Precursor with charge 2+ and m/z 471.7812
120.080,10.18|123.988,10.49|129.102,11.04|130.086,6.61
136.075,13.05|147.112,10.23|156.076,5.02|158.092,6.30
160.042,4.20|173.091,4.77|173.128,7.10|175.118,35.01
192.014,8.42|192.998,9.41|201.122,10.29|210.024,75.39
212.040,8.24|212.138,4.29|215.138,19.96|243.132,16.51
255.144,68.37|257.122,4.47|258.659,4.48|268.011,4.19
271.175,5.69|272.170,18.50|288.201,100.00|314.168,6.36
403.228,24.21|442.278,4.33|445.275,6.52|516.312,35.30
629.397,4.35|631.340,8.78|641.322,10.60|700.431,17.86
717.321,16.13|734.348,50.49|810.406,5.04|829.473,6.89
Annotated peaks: 129.102 is y1-H2O | 130.086 is y1-NH3 | 147.112 is y1 | 215.138 is a2 | 243.132 is b2 | 258.659 is y5^2+ | 314.168 is b3 | 445.275 is y4 | 516.312 is y5 | 629.397 is y6 | 700.431 is y7 | 829.473 is y8
Rank 1: LEAIAGQLK
Confidence: 99%
Elemental formula: C42H75N11O13
Calculated monoisotopic mass: 941.5546 Da
Mass error: -7.1 ppm
Explained intensity: 22%
Bond coverage: 6 of 8
Source protein: Periaxin (Prx, O55103)
Position in protein: 1033-1041
Stretches of unproven order: G6-L8

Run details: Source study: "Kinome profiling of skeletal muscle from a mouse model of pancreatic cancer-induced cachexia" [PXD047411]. The biological material was derived from Mus musculus. Recorded for this sample: strain: C57BL/6J; material: quadriceps muscle; extract: multiplexed kinase inhibitor bead enrichment. Proteins were digested with trypsin. Note that the data were acquired on Q Exactive HF with HCD fragmentation.